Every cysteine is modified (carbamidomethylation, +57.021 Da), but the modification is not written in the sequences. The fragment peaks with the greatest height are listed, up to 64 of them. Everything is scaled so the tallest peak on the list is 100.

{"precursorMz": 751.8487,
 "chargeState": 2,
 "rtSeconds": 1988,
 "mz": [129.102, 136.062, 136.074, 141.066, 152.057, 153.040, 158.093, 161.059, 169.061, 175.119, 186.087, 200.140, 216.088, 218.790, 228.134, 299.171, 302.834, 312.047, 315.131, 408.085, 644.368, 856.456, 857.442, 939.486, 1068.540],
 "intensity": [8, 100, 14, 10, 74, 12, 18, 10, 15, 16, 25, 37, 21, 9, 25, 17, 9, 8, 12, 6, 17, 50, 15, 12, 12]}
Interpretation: NAGQEM[Oxidation]PDEQVLR (90%)
Modifications: oxidation on M6
Formula: C60H99N19O24S
Intensity explained: 30%
From protein: Chaperone SurA (surA, B4F2I0)
Position in protein: 59-71
Measured neutral mass: 1501.683 Da
Order not shown by the fragments: N1-A2, G3-M6, P7-D8, E9-L12
Ion assignments: a2 158.093, b2-NH3 169.061, y1 175.119, b2 186.087, internal GQE 315.131, y5 644.368, y7 856.456, y8-CH4SO 939.486

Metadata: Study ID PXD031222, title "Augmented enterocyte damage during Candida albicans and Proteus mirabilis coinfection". Species in the dataset: Candida albicans and Proteus mirabilis HI4320. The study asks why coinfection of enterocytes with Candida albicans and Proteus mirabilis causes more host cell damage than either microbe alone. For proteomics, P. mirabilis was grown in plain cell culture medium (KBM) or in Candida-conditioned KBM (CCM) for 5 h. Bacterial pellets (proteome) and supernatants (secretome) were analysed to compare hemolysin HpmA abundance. Digestion enzyme: trypsin. The experiment used Q Exactive HF as its mass spectrometer.